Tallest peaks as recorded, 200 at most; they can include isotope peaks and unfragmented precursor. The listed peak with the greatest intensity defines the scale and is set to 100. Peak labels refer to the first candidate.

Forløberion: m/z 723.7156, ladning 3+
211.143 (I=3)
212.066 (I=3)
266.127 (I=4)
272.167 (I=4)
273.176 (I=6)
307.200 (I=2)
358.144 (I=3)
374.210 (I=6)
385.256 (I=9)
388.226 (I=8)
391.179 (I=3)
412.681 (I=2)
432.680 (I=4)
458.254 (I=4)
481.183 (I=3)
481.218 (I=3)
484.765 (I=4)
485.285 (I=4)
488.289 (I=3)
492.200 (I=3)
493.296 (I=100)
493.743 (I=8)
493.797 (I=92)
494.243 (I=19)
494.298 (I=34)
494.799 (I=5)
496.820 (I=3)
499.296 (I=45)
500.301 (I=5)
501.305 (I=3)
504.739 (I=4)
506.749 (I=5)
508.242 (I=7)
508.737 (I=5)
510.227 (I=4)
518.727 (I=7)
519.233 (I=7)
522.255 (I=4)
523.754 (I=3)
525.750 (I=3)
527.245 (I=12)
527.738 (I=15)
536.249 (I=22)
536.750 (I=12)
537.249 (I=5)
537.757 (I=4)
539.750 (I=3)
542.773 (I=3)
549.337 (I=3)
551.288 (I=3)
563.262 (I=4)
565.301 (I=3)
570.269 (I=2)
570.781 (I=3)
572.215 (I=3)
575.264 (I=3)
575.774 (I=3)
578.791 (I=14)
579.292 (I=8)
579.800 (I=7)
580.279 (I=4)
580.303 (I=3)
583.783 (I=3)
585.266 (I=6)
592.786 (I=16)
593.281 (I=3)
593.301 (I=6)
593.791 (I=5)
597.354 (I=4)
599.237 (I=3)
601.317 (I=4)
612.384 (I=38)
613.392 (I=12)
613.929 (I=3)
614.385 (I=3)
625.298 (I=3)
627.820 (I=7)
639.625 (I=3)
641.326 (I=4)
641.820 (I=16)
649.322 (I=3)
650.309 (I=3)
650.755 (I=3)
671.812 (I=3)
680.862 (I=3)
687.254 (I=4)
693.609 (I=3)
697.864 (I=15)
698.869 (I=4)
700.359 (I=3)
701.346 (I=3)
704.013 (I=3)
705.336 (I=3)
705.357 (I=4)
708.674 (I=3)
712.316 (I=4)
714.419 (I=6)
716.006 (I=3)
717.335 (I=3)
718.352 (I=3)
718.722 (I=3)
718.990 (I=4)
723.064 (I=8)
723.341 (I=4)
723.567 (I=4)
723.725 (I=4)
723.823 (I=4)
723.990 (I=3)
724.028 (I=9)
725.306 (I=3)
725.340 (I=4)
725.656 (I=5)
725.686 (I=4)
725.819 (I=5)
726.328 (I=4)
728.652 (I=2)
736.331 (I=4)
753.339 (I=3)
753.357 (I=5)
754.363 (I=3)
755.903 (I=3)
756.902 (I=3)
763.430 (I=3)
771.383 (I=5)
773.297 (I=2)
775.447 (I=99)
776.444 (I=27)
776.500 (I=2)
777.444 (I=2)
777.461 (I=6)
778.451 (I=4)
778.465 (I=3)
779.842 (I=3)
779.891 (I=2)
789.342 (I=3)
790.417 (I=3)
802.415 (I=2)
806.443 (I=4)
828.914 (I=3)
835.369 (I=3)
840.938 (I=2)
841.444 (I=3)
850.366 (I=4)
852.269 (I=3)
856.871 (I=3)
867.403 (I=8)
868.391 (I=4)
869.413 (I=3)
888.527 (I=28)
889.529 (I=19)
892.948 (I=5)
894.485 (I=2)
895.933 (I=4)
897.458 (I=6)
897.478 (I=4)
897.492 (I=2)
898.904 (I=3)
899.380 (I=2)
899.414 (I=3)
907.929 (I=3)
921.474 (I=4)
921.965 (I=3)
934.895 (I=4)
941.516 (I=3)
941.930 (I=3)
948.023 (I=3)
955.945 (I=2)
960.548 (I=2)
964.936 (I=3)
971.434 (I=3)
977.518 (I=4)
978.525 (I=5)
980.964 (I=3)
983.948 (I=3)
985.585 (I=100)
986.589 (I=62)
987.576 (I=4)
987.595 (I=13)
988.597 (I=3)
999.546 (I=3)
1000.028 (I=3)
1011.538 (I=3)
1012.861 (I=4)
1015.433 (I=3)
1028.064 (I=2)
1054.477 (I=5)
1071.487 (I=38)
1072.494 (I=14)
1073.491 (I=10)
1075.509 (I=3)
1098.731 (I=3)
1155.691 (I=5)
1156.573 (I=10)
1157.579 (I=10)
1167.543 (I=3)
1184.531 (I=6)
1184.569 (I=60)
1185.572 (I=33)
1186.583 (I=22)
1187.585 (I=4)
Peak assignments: 493.296 (y8²⁺), 985.585 (y8), 775.447 (y6), 493.797 (y8²⁺ M+1), 986.589 (y8 M+1), 1184.569 (b11), 499.296 (y4), 1071.487 (b10), 612.384 (y5), 494.298 (y8²⁺ M+2), 1185.572 (b11 M+1), 888.527 (y7), 776.444 (y6 M+1), 1186.583 (b11 M+2), 536.249 (b10²⁺), 889.529 (y7 M+1), 592.786 (b11²⁺), 527.738 (b10-NH3²⁺), 697.864 (b13²⁺), 1072.494 (b10 M+1), 987.595 (y8 M+2), 536.750 (b10²⁺ M+1), 527.245 (b10-H2O²⁺), 613.392 (y5 M+1), 1073.491 (b10 M+2), 1156.573 (a11), 1157.579 (a11 M+1), 385.256 (y3), 867.403 (b8), 388.226 (y6²⁺), 374.210 (internal-PIY), 714.419 (internal-PIYLNI), 753.357 (b7), 1155.691 (y10), 1054.477 (b10-NH3), 500.301 (y4 M+1), 494.799 (y8²⁺ M+3), 537.249 (b10²⁺ M+2), 892.948 (b16²⁺), 723.725 (precursor³⁺), 850.366 (b8-NH3), 1187.585 (b11 M+3), 272.167 (y2), 641.326 (b12²⁺), 736.331 (b7-NH3), 266.127 (internal-HQ), 988.597 (y8 M+3), 754.363 (b7 M+1), 625.298 (b6), 583.783 (b11-H2O²⁺), 501.305 (y4 M+2), 211.143 (internal-LP), 941.516 (y16²⁺), 1167.543 (b11-NH3), 777.444 (y6 M+2)
Peptide candidates:
  TADSLHQNFGLPIYLNIPR, fairly confident, 90%
PTMs: none
Chemical formula: C99H153N27O28
Mass error: -5.9 ppm
Share of listed intensity explained: 66%
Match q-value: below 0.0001
Measured neutral mass: 2168.125 Da

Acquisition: The biological source of the sample is Adineta vaga. Sample conditions: material: whole animal soluble protein extract. Proteolysis was carried out with trypsin. Measured on timsTOF Pro.